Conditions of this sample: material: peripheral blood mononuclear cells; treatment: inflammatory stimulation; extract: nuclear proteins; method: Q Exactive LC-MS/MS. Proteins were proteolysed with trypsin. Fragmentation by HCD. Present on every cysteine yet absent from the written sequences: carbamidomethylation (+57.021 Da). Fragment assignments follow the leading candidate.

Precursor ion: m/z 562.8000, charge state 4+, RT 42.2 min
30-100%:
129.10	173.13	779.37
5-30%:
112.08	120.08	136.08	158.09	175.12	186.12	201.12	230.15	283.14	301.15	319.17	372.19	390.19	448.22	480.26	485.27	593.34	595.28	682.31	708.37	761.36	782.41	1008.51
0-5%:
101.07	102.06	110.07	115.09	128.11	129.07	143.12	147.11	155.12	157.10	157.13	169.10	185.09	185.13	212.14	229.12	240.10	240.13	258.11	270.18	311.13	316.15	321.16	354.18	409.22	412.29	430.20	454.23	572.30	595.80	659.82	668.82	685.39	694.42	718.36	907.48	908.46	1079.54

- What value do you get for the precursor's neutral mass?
  It comes to 2247.171 Da, via (m/z − 1.00728) × 4.

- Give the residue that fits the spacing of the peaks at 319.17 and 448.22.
  With a residue mass of 129.04, glutamate (E) matches the gap of 129.05.

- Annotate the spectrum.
  175.12,y1
319.17,y3
448.22,y4
595.28,y5
682.31,y6
779.37,y7
390.19,y7^2
454.23,y8^2
1008.51,y9
1079.54,y10
668.82,y12^2
718.36,y13^2
782.41,y14^2
201.12,b2
316.15,b3
572.30,b6
685.39,b7
158.09,y1-NH3
430.20,y4-H2O
761.36,y7-H2O
595.80,y11-NH3^2
659.82,y12-H2O^2
173.13,a2
157.10,int(PS-CO)
157.13,int(AI-CO)
185.09,int(PS)
185.13,int(AI)
186.12,int(GK)
212.14,int(TK-H2O)
229.12,int(LD)
230.15,int(TK)
240.10,int(EQ-H2O)
258.11,int(EQ)
301.15,int(DGK)
372.19,int(DGKA)
412.29,int(AIKV)
485.27,int(KVEQ)
101.07,imm(Q)
102.06,imm(E)
120.08,imm(F)

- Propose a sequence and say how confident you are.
  - SLDGKAIKVEQATKPSFESGR (high, 99%)